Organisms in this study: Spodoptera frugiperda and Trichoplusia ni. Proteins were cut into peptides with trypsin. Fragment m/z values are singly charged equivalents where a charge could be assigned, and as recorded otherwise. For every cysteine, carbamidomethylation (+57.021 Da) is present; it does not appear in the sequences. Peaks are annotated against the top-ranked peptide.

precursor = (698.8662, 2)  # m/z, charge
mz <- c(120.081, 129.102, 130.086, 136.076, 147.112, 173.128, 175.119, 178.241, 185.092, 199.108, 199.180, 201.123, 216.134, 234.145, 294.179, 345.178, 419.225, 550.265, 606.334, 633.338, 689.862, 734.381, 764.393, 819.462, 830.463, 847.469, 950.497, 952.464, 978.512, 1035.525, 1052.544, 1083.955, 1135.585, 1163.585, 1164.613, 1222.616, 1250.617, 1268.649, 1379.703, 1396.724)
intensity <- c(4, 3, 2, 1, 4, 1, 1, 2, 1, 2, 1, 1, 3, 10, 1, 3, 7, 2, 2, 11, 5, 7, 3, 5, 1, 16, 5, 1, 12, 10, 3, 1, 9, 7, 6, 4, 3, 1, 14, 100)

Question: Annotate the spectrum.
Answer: 147.112 [y1 +K] | 234.145 [y2 +S] | 419.225 [y4 +GQ] | 550.265 [y5 +M] | 764.393 [y7 +TL] | 633.338 [b5] | 734.381 [b6 +T] | 847.469 [b7 +L] | 978.512 [b8 +M] | 1035.525 [b9 +G] | 1163.585 [b10 +Q] | 1250.617 [b11 +S] | 129.102 [y1-H2O] | 130.086 [y1-NH3] | 216.134 [y2-H2O] | 345.178 [y3-NH3] | 1222.616 [y11-H2O] | 1135.585 [a10] | 689.862 [parent-H2O++] | 1396.724 [parent] | 120.081 [imm. F]

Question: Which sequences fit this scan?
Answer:
  RTFLDTLMGQSK (0.99)

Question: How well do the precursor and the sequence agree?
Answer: Against the calculated m/z of 698.8663, the error is -0.1 ppm.

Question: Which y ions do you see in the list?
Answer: y1, y2, y4, y5 and y7.

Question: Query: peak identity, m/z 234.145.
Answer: The peak at m/z 234.145 belongs to y2, i.e. the last 2 residues (SK), charge 1+.

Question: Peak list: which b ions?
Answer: b5, b6, b7, b8, b9, b10 and b11.